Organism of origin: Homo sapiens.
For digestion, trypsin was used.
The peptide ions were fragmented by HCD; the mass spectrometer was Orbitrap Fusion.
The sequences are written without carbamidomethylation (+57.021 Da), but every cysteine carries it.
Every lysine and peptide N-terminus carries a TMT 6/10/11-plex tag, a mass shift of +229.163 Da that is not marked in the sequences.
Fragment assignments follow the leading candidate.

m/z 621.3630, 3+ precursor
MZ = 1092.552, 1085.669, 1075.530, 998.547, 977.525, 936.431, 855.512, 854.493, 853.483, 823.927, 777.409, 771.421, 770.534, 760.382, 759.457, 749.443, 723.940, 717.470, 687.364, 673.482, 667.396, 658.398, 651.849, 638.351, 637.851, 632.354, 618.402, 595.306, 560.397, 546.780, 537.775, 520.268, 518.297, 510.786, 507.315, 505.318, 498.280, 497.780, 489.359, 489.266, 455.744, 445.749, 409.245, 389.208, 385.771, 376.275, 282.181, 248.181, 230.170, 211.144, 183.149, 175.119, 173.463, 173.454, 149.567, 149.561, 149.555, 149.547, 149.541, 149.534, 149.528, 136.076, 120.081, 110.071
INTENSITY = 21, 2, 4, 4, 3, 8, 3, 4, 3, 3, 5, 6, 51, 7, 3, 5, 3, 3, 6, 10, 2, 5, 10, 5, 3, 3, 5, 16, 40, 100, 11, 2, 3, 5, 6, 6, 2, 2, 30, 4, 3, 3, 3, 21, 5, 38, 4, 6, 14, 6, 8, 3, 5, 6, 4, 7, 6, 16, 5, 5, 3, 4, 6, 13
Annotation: Imm-F (120.081) | int PL-CO (183.149) | int PL (211.144) | whole tag (230.170) | int PLA (282.181) | y1 (376.275) | y5(2+) (385.771) | b4(2+) (389.208) | b5(2+) (445.749) | b6(2+) (489.266) | y2 (489.359) | b7-H2O(2+) (537.775) | b7(2+) (546.780) | y3 (560.397) | b8(2+) (595.306) | b9(2+) (651.849) | y4 (673.482) | b10(2+) (687.364) | b4-NH3 (760.382) | y5 (770.534) | b4 (777.409) | b6 (977.525) | b7-NH3 (1075.530) | y8 (1085.669) | b7 (1092.552)
Proposed sequence: REFDLSDPLALK
ID confidence: 99%
Chemical formula: C79[13C]8H142N18[15N]2O24
Intensity explained: 70%
Bond coverage: 8 of 11
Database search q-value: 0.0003
Observed mass: 1861.067 Da